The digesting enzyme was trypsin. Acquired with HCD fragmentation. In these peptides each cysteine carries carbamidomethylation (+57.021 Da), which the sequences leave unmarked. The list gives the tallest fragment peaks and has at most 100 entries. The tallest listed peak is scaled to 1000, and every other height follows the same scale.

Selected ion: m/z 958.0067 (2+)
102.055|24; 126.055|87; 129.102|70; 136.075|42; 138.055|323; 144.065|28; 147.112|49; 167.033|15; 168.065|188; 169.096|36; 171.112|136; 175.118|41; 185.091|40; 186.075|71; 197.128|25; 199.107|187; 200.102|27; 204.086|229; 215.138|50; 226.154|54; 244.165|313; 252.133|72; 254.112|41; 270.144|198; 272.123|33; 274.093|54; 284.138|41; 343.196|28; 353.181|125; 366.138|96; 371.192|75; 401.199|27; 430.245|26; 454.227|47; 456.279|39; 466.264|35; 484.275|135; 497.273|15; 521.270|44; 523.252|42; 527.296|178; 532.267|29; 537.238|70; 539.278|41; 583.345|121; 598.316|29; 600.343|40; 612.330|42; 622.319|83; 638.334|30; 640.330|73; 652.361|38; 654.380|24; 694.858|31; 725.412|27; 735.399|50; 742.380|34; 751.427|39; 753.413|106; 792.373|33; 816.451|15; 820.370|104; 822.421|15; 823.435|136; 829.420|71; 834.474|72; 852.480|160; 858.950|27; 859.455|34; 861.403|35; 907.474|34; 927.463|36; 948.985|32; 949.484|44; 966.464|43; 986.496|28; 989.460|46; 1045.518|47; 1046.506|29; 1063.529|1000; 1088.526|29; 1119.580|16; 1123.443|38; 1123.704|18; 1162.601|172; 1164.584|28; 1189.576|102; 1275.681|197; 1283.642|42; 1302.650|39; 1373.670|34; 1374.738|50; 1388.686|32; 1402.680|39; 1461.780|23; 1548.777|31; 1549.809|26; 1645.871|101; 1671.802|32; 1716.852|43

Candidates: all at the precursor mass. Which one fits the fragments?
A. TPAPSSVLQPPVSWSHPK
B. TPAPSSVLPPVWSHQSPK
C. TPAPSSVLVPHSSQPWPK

Candidate C: TPAPSSVLVPHSSQPWPK. Number of matched b and y ions: 16 for A, 16 for B and 24 for C.

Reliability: 99%
Matched peaks:
- y1-H2O, 129.102
- y1, 147.112
- int PA, 169.096
- a2, 171.112
- int PS, 185.091
- int VP, 197.128
- b2, 199.107
- y2-H2O, 226.154
- y2, 244.165
- b3-H2O, 252.133
- int PSS-H2O, 254.112
- b3, 270.144
- int PSS, 272.123
- int PW, 284.138
- int PAPS, 353.181
- int PSSV, 371.192
- y3, 430.245
- b5, 454.227
- int PSSVL, 484.275
- b6-H2O, 523.252
- y4, 527.296
- y9²⁺, 532.267
- int PHSSQ, 537.238
- int PAPSSV, 539.278
- int PSSVLV, 583.345
- a7, 612.330
- b7-H2O, 622.319
- b7, 640.330
- b14²⁺, 694.858
- a8, 725.412
- b8-H2O, 735.399
- y6, 742.380
- b8, 753.413
- y15²⁺, 823.435
- y7, 829.420
- b9-H2O, 834.474
- b9, 852.480
- y16²⁺, 858.950
- y16²⁺ isotope, 859.455
- y17²⁺, 907.474
- parent-H2O²⁺, 948.985
- parent-NH3²⁺, 949.484
- y8, 966.464
- y9-H2O, 1045.518
- y9-NH3, 1046.506
- y9, 1063.529
- y10, 1162.601
- y11, 1275.681
- y12, 1374.738
- y13, 1461.780
- y15, 1645.871